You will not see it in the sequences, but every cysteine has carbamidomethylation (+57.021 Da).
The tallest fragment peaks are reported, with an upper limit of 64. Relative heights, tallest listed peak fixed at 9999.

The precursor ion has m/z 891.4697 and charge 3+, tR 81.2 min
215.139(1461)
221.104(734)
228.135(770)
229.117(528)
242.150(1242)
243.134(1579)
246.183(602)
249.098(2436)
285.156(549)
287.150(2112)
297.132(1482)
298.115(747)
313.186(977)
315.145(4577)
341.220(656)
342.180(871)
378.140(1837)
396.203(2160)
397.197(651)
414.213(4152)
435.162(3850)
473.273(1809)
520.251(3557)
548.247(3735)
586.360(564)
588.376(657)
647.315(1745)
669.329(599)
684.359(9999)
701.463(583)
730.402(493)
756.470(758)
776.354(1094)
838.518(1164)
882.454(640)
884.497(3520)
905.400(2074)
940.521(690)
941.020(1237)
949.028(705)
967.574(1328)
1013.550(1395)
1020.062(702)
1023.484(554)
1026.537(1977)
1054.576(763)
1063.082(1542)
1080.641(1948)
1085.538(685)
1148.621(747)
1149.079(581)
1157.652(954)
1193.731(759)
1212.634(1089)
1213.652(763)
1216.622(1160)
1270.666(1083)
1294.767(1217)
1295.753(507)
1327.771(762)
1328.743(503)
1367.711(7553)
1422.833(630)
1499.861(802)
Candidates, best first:
  [-17.0265]-QHEGIVEEPTFQTILEHIQTLVK | high
Modifications: cyclisation to pyroglutamate on the N-terminus
Formula: C121H190N30O38
Precursor error: +0.6 ppm
Backbone bonds with an ion: 16 of 22
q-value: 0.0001
Taxon: Psylliodes chrysocephalus
Order not fixed by the main ion series: Q1-H2, P9-F11, Q19-L21, V22-K23
Fragment ions: 246.183: y2, 588.376: y5, 701.463: y6, 838.518: y7, 967.574: y8, 1080.641: y9, 1193.731: y10, 1294.767: y11, 1422.833: y12, 884.497: y15++, 949.028: y16++, 1013.550: y17++, 1063.082: y18++, 1212.634: y21++, 249.098: b2, 378.140: b3, 435.162: b4, 548.247: b5, 647.315: b6, 776.354: b7, 905.400: b8, 940.521: y16-NH3++, 1054.576: y18-NH3++, 1149.079: b20-NH3++, 221.104: a2, 520.251: a5, 941.020: y16-NH3++ isotope

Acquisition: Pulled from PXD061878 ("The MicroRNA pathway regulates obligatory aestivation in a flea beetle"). Species: Psylliodes chrysocephalus. Conditions of this sample: material: whole body, adult females (pool of 4). The sample was digested using trypsin. Recorded with HCD fragmentation (instrument: Q Exactive).